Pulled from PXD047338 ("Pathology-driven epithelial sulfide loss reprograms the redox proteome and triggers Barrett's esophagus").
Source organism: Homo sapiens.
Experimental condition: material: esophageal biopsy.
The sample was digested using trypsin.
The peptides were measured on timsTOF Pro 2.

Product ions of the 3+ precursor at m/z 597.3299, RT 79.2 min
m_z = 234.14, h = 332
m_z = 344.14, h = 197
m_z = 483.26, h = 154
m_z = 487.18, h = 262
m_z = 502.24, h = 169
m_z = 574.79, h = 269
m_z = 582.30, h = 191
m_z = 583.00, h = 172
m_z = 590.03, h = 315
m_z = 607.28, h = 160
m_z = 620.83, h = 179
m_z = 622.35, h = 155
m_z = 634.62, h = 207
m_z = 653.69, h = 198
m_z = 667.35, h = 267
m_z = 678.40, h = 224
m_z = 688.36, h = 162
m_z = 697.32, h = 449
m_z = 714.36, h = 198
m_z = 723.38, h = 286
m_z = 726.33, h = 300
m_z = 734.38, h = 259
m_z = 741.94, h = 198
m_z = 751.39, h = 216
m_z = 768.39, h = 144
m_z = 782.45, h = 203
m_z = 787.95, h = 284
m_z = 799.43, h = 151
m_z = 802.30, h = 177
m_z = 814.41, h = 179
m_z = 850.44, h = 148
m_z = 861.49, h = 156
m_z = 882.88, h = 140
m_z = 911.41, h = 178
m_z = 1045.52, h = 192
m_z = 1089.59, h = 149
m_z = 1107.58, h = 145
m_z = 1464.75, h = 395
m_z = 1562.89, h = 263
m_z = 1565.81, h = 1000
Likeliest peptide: IIVDELKQ(+0.98)EVISTSSK
ID confidence: 40%
Not ruled out: none in contention
Observed mass: 1788.968 Da
Fragment assignments:
mz,ion
1464.75,y13
234.14,y2
622.35,y6
1089.59,y10-H2O
850.44,y8
1107.58,y10